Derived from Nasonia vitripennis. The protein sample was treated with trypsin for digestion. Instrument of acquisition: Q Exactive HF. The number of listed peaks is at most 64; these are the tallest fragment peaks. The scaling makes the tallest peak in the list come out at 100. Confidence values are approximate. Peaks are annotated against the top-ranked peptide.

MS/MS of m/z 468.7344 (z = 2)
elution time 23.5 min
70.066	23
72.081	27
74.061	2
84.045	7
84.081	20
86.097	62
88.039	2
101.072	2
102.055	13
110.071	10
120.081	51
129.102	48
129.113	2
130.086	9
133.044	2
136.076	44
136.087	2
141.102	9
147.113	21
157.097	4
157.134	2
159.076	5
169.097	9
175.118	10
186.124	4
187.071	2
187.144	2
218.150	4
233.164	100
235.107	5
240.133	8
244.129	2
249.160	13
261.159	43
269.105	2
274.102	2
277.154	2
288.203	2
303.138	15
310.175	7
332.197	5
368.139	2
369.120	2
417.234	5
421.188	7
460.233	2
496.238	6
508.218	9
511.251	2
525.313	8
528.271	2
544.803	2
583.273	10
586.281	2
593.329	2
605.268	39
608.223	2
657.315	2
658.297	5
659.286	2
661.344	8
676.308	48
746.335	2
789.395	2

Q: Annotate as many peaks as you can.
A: {"y1+ +K": 147.113, "y3+ +C[Carbamidomethyl]N": 421.188, "y4+ +S": 508.218, "y5+ +P": 605.268, "y5++": 303.138, "y7+ +IA": 789.395, "b2+ +FI": 261.159, "b3+ +A": 332.197, "b6+ +PSC[Carbamidomethyl]": 676.308, "y1-H2O+": 129.102, "y1-NH3+": 130.086, "y2-NH3+": 244.129, "y6-NH3+": 659.286, "b6-H2O+": 658.297, "a2+": 233.164, "internal AP-CO": 141.102, "internal AP": 169.097, "P immonium": 70.066, "K-NH3 immonium": 84.081, "L/I immonium": 86.097, "F immonium": 120.081, "C(cam) immonium": 133.044}

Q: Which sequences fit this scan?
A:
* FIAPSC[Carbamidomethyl]NK (0.99)

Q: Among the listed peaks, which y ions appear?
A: y1, y3, y4, y5 and y7.

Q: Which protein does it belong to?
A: PDZ and LIM domain protein Zasp (A0A7M7Q3I9), residues 703 to 710 (other genes whose proteins hold it: 8).

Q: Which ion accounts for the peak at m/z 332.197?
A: For m/z 332.197, the assignment is b3+: the first 3 residues (FIA), charge 1+.

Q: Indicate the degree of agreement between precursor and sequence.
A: From the calculated m/z, 468.7340, an error of +0.8 ppm follows.